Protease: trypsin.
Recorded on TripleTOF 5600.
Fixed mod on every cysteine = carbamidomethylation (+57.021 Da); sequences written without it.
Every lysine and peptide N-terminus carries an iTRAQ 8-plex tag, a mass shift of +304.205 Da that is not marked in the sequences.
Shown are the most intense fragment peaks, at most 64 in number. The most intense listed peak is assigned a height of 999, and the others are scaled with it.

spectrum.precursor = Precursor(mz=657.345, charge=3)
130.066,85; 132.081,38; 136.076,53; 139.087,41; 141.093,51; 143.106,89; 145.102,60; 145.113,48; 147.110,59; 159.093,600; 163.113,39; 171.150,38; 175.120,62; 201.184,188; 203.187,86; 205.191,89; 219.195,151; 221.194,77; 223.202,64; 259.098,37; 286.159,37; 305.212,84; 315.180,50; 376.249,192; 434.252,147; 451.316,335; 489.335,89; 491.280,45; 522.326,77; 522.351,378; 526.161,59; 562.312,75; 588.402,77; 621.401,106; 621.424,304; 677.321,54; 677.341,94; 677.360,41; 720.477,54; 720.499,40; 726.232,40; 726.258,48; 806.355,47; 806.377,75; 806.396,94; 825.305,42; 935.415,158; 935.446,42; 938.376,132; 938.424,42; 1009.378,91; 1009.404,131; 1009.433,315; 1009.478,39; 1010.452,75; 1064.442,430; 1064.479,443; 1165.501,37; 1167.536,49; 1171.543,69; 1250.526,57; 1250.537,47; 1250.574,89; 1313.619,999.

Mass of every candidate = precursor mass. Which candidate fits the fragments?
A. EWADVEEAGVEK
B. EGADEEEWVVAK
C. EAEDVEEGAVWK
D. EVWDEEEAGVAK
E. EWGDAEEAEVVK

Candidate B. Totals of matched b and y ions: 3 for A, 12 for B, 2 for C, 4 for D and 3 for E.

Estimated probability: 99%
Explained peaks: 451.32: y1 | 522.35: y2 | 621.42: y3 | 720.50: y4 | 434.25: b1 | 491.28: b2 | 562.31: b3 | 677.34: b4 | 806.38: b5 | 935.42: b6 | 1064.48: b7 | 1250.54: b8 | 159.09: immonium W | 305.21: tag ion